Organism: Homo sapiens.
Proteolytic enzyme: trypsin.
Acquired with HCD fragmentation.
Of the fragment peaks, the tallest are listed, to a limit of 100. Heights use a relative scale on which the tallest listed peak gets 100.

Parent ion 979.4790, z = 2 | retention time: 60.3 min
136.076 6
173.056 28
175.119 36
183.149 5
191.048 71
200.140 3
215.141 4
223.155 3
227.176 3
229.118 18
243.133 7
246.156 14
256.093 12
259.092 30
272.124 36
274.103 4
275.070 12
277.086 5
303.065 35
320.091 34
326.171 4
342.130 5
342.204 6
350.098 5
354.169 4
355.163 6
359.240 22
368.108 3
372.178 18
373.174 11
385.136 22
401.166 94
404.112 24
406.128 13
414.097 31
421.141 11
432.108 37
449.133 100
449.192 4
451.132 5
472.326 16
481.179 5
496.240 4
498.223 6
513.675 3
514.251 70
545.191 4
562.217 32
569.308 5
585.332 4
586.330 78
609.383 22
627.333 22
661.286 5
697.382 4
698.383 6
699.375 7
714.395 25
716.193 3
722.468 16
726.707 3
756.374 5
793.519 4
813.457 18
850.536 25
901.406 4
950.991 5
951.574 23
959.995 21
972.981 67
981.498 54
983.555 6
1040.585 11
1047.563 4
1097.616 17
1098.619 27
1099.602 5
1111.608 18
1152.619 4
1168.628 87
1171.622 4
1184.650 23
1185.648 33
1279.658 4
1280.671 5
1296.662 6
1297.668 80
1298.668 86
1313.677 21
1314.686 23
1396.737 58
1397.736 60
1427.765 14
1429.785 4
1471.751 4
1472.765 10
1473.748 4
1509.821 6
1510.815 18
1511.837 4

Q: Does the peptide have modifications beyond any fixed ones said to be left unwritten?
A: Yes, it carries carbamylation on the N-terminus, oxidation on M1 and carbamidomethylation on C8.

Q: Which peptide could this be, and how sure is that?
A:
1) (carb)-M(ox)EEIVEGC(cam)TGALHILAR | very high

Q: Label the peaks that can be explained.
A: b3 = 449.133, y11 = 1168.628, y12 isotope = 1298.668, y12 = 1297.668, b1 = 191.048, y13 isotope = 1397.736, y13 = 1396.737, y1 = 175.119, b2 = 320.091, b4 = 562.217, y9 = 951.574, b3-CH4SO = 385.136, y5 = 609.383, y3 = 359.240, int. EEI = 372.178, y10 = 1111.608, y4 = 472.326, y6 = 722.468, y2 = 246.156, b2-CH4SO = 256.093, a3 = 421.141, y14 = 1509.821, int. EIV = 342.204, b4-CH4SO = 498.223, b5 = 661.286, y12-H2O isotope = 1280.671, y12-H2O = 1279.658, int. EEI-H2O = 354.169

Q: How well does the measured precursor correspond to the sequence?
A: The error is +1.9 ppm relative to the theoretical m/z of 979.4771.

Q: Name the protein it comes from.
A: Junction plakoglobin (JUP, P14923), residues 556 to 572; it is shared, with other genes numbering 1.

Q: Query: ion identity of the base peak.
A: The ion observed at m/z 449.133 is b3. It represents the first 3 residues (MEE), charge 1+.